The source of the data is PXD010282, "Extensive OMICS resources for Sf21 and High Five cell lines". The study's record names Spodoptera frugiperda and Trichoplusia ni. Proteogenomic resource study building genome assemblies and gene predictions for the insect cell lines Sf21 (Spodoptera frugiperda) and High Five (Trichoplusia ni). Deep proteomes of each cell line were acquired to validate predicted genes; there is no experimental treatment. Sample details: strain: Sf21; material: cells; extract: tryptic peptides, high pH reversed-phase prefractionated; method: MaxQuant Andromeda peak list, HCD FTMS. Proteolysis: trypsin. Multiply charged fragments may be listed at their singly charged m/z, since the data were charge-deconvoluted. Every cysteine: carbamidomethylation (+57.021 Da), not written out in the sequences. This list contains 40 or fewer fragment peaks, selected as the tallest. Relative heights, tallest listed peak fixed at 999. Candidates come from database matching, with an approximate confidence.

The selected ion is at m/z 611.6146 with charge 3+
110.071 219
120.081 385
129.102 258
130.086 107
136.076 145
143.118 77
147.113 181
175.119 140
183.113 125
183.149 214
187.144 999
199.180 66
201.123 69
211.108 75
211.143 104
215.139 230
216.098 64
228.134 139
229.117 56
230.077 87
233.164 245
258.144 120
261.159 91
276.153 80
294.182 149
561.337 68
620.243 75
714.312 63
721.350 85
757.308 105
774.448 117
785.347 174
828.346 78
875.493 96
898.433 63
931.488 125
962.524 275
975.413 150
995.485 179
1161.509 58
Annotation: y1+ 147.113 | y2+ 276.153 | y5+ 620.243 | y6+ 757.308 | y7+ 828.346 | y8+ 975.413 | y10+ 1161.509 | b2+ 215.139 | y1-H2O+ 129.102 | y1-NH3+ 130.086 | y2-H2O+ 258.144 | a2+ 187.144 | int(LD-CO) 201.123 | int(LD) 229.117 | int(DN) 230.077 | Imm-H 110.071 | Imm-F 120.081
Rank 1: TLLDNDSVFAHNDDEK (near certain, 99%)
Mods: none
Monoisotopic mass: 1831.8224 Da
Share of listed intensity explained: 53%
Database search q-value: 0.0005
Protein: SFRICE_010310 (LOC118271470, A0A2H1VIS2)
Organism: Spodoptera frugiperda